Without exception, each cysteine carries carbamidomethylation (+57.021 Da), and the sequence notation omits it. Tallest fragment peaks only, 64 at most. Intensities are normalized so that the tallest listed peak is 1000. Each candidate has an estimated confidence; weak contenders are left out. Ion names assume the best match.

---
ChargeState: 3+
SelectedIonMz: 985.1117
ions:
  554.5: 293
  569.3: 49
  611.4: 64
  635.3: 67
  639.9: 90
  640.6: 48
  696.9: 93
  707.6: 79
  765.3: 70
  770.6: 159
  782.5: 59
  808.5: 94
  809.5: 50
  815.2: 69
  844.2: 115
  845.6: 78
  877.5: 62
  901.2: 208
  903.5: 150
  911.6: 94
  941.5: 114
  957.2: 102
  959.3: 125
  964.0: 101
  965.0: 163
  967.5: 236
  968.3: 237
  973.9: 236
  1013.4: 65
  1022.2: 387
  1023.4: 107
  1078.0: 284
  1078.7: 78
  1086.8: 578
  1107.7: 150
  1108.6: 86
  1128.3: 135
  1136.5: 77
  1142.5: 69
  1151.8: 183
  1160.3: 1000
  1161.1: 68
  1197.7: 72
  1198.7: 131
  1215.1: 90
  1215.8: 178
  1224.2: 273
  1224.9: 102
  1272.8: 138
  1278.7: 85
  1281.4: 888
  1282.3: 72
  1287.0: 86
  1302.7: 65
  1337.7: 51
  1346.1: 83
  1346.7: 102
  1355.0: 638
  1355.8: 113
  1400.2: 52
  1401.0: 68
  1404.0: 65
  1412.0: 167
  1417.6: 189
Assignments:
707.6,y6
808.5,y7 +T
1107.7,y10 +PSD
554.5,y10++
611.4,y11++ +N
1278.7,y12 +G
639.9,y12++
696.9,y13++ +N
770.6,y14++ +F
844.2,y15++ +F
901.2,y16++ +N
965.0,y17++ +Q
1022.2,y18++ +N
1086.8,y19++ +E
1160.3,y20++ +F
1224.2,y21++ +Q
1281.4,y22++ +N
1355.0,y23++ +F
1412.0,y24++ +N
635.3,b5
1197.7,b20++
1404.0,b24++
765.3,b6-NH3
1136.5,b9-NH3
809.5,y7 13C
1108.6,y10 13C
Interpretation: MNFNQFENQNFFNGNPSDTFKDLGK
Posterior probability: 0.99
PTMs: none
Precursor error: -0.1 ppm
Share of listed intensity explained: 58%
Bonds covered: 19 of 24
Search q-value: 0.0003
Precursor neutral mass: 2952.313 Da
Stretches of unproven order: P16-D18, K21-G24

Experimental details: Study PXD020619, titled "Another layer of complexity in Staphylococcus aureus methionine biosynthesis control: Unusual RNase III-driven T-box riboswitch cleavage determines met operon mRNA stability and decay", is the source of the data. The biological material was derived from Staphylococcus aureus subsp. aureus str. Newman. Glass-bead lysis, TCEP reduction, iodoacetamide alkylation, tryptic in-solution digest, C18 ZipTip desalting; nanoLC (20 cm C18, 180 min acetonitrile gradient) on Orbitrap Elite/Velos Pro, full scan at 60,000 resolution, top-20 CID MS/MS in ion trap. Sample details: strain: Newman; material: cells; medium: chemically defined medium without methionine; treatment: methionine addition after methionine deprivation; dose: 10 mM methionine. Peptides were generated by digestion with trypsin. The fragment scans are low resolution (about ±0.5 m/z).